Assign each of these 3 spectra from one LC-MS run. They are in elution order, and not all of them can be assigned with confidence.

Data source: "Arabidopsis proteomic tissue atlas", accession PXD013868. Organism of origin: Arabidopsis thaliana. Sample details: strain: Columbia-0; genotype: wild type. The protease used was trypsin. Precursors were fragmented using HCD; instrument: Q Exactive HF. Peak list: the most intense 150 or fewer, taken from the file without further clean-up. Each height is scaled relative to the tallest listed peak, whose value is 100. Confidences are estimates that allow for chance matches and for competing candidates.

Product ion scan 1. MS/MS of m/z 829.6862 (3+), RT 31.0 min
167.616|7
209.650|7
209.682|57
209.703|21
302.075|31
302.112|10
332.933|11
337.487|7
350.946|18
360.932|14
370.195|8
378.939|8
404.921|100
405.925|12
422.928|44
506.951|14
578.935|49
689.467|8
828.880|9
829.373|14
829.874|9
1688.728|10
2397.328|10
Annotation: no assignments
Peptide call: no peptide assigned
Precursor neutral mass: 2486.037 Da

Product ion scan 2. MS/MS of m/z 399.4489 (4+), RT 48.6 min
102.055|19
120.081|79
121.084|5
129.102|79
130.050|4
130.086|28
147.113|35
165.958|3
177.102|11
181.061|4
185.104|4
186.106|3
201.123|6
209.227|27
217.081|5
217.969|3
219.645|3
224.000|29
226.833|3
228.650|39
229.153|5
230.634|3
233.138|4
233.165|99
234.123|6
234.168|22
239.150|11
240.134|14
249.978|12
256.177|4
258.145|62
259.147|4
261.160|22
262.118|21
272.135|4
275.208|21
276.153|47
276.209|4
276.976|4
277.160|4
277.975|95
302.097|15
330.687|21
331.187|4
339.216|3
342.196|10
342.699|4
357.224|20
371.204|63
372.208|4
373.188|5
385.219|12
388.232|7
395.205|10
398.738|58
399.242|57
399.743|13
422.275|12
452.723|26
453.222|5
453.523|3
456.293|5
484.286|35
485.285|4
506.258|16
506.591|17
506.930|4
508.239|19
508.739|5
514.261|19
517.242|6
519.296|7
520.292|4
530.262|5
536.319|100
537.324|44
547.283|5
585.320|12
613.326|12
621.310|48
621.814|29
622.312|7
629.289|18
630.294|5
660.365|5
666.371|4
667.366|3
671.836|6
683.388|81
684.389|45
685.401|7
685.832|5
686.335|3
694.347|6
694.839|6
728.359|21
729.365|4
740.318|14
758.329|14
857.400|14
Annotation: no assignments
Peptide call: no peptide assigned
Precursor neutral mass: 1593.766 Da

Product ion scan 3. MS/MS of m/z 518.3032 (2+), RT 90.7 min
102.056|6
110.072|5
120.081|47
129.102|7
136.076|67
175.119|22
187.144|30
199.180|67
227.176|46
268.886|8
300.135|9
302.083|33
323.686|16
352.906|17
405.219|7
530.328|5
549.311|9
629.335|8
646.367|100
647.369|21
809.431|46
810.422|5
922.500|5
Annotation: 120.081 imm. F, 136.076 imm. Y, 175.119 y1, 199.180 a2, 227.176 b2, 323.686 y5++, 405.219 y6++, 549.311 y4, 629.335 y5-NH3, 646.367 y5, 647.369 y5 iso1, 809.431 y6, 922.500 y7
Peptide call: LLYPNLFR (0.90)
Modified residues: none; Precursor mass error: +0.5 ppm; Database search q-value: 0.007; Precursor neutral mass: 1034.592 Da